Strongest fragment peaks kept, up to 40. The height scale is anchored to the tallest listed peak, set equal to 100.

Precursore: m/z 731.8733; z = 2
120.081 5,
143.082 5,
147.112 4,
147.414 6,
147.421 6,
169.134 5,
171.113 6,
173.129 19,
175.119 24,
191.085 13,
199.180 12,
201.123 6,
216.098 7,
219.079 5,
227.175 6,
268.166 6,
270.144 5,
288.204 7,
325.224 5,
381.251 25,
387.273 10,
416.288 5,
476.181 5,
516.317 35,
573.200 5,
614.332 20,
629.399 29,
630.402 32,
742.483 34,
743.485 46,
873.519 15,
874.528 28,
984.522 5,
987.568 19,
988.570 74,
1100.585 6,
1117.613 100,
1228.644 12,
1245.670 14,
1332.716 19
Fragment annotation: 175.119 -> y1, 191.085 -> a2, 219.079 -> b2, 288.204 -> y2, 387.273 -> y3, 476.181 -> b4, 516.317 -> y4, 573.200 -> b5-NH3, 614.332 -> y10-NH3(2+), 629.399 -> y5, 742.483 -> y6, 873.519 -> y7, 987.568 -> y8
ID: MSQENMLLEVIR, 99%
Modifications: none
Chemical formula: C61H107N17O20S2
Share of listed intensity explained: 32%
Species: Trichoplusia ni

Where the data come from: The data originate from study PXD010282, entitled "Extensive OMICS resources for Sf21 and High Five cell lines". Species listed for the study: Spodoptera frugiperda and Trichoplusia ni. The sample: strain: High Five; material: cells; extract: tryptic peptides, high pH reversed-phase prefractionated; method: MaxQuant Andromeda peak list, HCD FTMS. The enzyme used for digestion was trypsin. Peaks come from MaxQuant's processed lists, in which most multiply charged fragments are given as 1+.